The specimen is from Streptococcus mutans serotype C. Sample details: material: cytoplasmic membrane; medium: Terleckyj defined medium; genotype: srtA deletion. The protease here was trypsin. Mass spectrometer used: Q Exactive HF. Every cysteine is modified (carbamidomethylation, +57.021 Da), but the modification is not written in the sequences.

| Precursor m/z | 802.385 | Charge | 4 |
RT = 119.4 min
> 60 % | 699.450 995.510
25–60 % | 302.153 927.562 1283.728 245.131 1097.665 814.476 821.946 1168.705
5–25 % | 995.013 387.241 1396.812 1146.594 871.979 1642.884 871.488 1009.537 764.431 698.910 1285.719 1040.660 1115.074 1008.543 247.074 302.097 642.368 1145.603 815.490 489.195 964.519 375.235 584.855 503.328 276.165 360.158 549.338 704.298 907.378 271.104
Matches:
* NSSAGTGFNAAN[Deamidated]GEWVDMIDAGIIDPVKVTR: less likely
Precursor neutral mass: 3205.511 Da
Explained peaks: 245.13 is int MI, 247.07 is int DM, 271.10 is b3-H2O, 276.17 is y2, 302.10 is int N[Deamidated]GE, 360.16 is int DMI, 375.24 is y3, 503.33 is y4, 549.34 is y10++, 584.86 is y11++, 642.37 is y12++, 698.91 is y13++, 699.45 is y6, 704.30 is b8-H2O, 764.43 is y14++, 814.48 is y7, 821.95 is y15++, 927.56 is y8, 964.52 is y17++, 1097.67 is y10, 1115.07 is y20++, 1168.71 is y11, 1283.73 is y12, 1396.81 is y13, 1642.88 is y15